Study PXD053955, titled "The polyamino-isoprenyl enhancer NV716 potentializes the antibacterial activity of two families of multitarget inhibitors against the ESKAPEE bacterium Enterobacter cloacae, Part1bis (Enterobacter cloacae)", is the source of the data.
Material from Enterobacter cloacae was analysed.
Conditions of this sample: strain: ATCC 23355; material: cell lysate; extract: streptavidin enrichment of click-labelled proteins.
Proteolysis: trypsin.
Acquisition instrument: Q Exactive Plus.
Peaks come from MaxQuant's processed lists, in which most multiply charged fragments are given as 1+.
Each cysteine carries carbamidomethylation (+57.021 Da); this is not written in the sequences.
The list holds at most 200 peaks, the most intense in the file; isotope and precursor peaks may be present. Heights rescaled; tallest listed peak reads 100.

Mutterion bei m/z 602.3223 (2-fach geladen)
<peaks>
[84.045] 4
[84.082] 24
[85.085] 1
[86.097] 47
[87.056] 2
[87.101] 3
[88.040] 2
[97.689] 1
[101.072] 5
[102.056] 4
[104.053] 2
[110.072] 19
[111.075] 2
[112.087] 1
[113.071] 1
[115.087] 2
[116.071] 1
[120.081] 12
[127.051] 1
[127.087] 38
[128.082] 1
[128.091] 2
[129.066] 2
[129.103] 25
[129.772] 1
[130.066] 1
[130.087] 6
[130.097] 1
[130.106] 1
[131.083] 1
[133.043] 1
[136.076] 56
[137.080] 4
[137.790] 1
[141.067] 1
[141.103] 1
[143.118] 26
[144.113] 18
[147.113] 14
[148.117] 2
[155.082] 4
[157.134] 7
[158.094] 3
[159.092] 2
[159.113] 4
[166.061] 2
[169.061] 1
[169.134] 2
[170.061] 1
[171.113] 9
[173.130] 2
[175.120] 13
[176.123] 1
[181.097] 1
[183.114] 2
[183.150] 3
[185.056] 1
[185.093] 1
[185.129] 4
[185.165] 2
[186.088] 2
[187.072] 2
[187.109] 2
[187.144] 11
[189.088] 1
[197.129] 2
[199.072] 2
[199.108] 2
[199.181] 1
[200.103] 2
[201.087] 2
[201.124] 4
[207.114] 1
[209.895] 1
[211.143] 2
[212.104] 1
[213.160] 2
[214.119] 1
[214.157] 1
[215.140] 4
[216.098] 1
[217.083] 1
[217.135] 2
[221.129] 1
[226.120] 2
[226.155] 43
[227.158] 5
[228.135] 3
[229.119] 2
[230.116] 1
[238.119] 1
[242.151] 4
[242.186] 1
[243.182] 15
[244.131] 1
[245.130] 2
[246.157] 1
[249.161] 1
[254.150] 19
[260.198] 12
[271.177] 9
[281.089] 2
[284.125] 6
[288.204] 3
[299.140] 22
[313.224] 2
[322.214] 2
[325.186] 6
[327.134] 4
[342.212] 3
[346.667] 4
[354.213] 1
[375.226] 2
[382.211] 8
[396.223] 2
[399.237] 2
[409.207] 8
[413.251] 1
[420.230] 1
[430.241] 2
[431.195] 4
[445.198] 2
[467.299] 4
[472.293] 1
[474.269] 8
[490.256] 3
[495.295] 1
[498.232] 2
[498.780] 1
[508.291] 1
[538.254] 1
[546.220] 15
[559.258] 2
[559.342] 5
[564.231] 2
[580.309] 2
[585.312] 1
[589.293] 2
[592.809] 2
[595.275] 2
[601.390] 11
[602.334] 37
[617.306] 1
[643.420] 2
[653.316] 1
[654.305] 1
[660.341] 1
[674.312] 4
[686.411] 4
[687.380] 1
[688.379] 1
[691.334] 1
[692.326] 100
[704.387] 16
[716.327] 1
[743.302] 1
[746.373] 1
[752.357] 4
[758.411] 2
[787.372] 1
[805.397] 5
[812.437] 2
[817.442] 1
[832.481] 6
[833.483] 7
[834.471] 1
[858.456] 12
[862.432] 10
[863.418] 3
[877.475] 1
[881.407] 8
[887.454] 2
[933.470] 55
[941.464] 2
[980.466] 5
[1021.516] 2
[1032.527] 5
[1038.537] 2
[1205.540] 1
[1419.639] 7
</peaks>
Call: K(+43.01)VAGIPGEFDK, probability 90%
Modified residues: carbamylation on K1; Formula: C54H86N14O17; Calculated monoisotopic mass: 1202.6295 Da; Precursor mass error: +0.4 ppm; Matched intensity: 43%; Species: Enterobacter cloacae; Precursor neutral mass: 1202.630 Da; Stretches of unproven order: F9-D10
Ions assigned: y1 147.113; y3 409.207; y4 538.254; y5 595.275; y6 692.326; y6++ 346.667; y8 862.432; y9 933.470; y10 1032.527; b2 271.177; b3 342.212; b4 399.237; y1-H2O 129.103; y1-NH3 130.087; y2-H2O 244.131; y6-H2O 674.312; b2-NH3 254.150; b3-NH3 325.186; b4-NH3 382.211; b5-NH3 495.295; a1 144.113; a2 243.182; internal VAG 228.135; internal AGI 242.151; internal PGE 284.125; internal PGEF 431.195; internal PGEFD 546.220; immonium E-H2O 84.045; immonium K-NH3 84.082; immonium L/I 86.097; immonium D 88.040; immonium E 102.056; immonium F 120.081; immonium K-NH3 13C 85.085; immonium L/I 13C 87.101; y1 13C 148.117